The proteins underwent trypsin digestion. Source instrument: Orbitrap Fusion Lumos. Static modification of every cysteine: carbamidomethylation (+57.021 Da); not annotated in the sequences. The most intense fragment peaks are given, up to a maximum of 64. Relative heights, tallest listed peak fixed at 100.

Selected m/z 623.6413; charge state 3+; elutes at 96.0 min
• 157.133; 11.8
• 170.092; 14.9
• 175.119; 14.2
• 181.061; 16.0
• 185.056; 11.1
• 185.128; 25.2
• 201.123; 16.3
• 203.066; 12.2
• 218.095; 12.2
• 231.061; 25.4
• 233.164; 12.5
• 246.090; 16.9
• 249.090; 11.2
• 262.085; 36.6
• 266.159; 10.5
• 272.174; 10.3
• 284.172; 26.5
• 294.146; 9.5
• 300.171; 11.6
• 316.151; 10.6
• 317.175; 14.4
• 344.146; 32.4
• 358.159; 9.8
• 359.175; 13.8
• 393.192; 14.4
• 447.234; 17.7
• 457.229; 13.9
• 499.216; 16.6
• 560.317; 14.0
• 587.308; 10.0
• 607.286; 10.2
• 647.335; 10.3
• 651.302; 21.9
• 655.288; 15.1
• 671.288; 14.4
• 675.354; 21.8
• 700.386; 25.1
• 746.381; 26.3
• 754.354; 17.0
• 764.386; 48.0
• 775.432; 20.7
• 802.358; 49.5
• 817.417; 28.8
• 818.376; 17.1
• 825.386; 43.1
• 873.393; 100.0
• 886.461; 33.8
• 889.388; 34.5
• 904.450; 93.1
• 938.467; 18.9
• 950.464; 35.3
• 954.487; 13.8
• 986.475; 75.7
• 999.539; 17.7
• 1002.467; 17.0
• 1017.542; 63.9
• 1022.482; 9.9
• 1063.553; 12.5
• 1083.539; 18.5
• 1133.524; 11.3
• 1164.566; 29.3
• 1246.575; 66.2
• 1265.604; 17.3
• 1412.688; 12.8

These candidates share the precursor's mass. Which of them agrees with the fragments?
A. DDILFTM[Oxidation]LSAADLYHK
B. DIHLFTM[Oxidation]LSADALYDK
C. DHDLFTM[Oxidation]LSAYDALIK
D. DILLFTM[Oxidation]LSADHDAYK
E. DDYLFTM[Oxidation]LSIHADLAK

Candidate A.

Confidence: very strong
Peak labels:
904.450	y8
1017.542	y9
344.146	b3
1164.566	y10
817.417	y7
284.172	y2
746.381	y6
231.061	b2
447.234	y3
1265.604	y11
560.317	y4
457.229	b4
1412.688	y12
203.066	a2
316.151	a3
266.159	y2-18
Probably mixed in: LALWIEDLM[Oxidation]K [z=2] - b2 185.128, y2 294.146, y5 651.302, y6 764.386, y7 950.464, y8 1063.553